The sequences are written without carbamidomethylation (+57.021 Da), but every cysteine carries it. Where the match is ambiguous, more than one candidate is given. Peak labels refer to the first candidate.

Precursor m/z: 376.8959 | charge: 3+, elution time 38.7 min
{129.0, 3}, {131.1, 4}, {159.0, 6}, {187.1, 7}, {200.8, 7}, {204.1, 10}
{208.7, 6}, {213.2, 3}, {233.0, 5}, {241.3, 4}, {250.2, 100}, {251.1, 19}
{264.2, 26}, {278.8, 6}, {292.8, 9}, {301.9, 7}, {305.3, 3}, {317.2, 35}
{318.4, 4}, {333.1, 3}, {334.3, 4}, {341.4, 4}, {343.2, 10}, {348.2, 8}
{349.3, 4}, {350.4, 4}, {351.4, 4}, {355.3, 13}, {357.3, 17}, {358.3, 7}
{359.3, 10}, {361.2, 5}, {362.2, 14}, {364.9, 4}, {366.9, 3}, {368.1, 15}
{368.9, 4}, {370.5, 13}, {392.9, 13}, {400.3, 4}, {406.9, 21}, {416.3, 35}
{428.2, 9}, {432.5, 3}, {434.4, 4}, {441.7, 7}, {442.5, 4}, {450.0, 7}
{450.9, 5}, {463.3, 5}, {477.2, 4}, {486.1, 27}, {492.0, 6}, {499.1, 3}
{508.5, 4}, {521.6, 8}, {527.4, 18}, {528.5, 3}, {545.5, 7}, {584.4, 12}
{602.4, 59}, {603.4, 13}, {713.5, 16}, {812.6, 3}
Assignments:
- y2, 204.1
- y3, 317.2
- y4, 416.3
- y5, 545.5
- y6, 602.4
- y6 2+, 301.9
- y7 2+, 351.4
- y9 2+, 486.1
- y10 2+, 521.6
- b2, 159.0
- b4, 428.2
- b5, 527.4
- b6, 584.4
- b7, 713.5
- b7 2+, 357.3
- b8, 812.6
- b8 2+, 406.9
- b9 2+, 463.3
- b10 2+, 492.0
- y2-NH3, 187.1
- a2, 131.1
- b5 2+ or y5-H2O 2+, 264.2
- b6 2+ or y6-H2O 2+, 292.8
- b7-H2O 2+ or y10 3+, 348.2
- b5 isotope, 528.5
- y6 isotope, 603.4
Peptide call: SARIVGEVIGK (99%)
Mods: none
Chemical formula: C49H89N15O15
Monoisotopic mass: 1127.6663 Da
Error: -0.3 ppm
Share of listed intensity explained: 53%
Bond coverage: 9 of 10
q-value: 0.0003
Order not shown by the fragments: R3-I4

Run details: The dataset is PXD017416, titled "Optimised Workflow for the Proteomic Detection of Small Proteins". organism=Bacillus subtilis subsp. subtilis str. 168. Sample details: strain: 168 trp+; material: cells; extract: Lys-C digest; method: LTQ Orbitrap Elite, CID. Fragmentation method: CID. Fragment tolerance: 0.5 m/z.